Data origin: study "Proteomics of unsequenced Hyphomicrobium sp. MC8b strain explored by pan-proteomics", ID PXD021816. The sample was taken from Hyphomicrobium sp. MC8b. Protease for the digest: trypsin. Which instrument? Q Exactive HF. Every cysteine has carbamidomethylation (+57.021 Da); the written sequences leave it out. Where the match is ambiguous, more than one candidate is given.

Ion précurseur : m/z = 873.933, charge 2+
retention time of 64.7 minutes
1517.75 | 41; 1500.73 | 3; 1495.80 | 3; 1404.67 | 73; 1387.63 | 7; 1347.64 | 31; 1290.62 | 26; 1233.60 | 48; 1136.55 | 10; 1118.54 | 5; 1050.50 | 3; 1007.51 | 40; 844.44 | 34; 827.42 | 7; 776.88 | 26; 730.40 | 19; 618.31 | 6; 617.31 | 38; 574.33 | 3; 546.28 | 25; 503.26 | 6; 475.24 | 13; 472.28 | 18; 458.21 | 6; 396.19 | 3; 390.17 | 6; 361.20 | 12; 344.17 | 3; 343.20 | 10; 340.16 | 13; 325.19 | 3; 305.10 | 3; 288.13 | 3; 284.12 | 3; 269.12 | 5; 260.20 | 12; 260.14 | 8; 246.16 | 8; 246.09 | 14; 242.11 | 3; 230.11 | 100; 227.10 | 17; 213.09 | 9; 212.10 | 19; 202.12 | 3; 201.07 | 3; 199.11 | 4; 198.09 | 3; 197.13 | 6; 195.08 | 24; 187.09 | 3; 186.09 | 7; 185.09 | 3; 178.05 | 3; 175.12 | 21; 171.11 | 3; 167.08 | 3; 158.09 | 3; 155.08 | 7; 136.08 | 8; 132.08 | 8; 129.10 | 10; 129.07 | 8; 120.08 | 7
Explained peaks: {"136.08": "Y immonium", "155.08": "internal GP", "158.09": "y1-NH3", "171.11": "internal LG", "175.12": "y1", "186.09": "internal AN", "199.11": "internal PE-CO", "202.12": "a2", "212.10": "b2-H2O", "213.09": "b2-NH3", "227.10": "internal PE", "230.11": "b2", "269.12": "internal GGGP", "284.12": "internal GPE", "325.19": "b3-H2O", "343.20": "b3", "344.17": "y2-NH3", "361.20": "y2", "390.17": "internal PEY", "458.21": "y3-NH3", "475.24": "y3", "546.28": "y4", "617.31": "y5", "730.40": "y6", "827.42": "y7-NH3", "844.44": "y7", "1007.51": "y8", "1118.54": "y9-H2O", "1136.55": "y9", "1233.60": "y10", "1290.62": "y11", "1347.64": "y12", "1387.63": "y13-NH3", "1404.67": "y13", "1500.73": "y14-NH3", "1517.75": "y14"}
Possible peptides:
  TQLGGGPEYNLAANWR (prob. 99%)
Mods: none
Chemical formula: C77H115N23O24
Calculated mass: 1745.8485 Da
Protein: Peptidase C51 domain-containing protein (HYPDE_39853, N0B7M2)
Protein positions: 120-135
Residues the ladder does not order: T1-Q2